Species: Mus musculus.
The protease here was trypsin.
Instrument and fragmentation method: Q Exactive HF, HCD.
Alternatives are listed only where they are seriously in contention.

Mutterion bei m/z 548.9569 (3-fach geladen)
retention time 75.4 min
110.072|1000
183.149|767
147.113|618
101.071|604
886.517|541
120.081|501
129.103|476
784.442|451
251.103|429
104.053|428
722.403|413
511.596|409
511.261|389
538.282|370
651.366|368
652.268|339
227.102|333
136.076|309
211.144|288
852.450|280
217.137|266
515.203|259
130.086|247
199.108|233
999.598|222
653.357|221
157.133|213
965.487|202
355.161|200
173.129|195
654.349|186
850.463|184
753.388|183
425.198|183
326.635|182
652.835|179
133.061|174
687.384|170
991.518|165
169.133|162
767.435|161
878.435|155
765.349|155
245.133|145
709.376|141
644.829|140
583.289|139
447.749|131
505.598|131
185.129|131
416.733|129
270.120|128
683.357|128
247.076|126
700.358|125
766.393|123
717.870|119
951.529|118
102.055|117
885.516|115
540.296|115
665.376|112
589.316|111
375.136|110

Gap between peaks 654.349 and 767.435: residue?
The observed gap, 113.086, agrees with the residue mass of leucine or isoleucine (L/I), 113.084.

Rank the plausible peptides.
IPEQSVLLLHACAHN, confident

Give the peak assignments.
110.07 -> imm H | 183.15 -> a2 | 101.07 -> imm Q | 511.60 -> y14+++ isotope | 511.26 -> y14+++ | 652.27 -> y6 | 211.14 -> b2 | 515.20 -> y5 | 355.16 -> int. PEQ | 654.35 -> b6 | 425.20 -> int. LHAC | 326.64 -> y6++ | 133.06 -> y1 | 991.52 -> y9 | 767.44 -> b7 | 878.44 -> y8 | 765.35 -> y7 | 644.83 -> y12-NH3++ | 270.12 -> y2 | 766.39 -> y14++ | 717.87 -> y13++ | 102.06 -> imm E | 589.32 -> y11++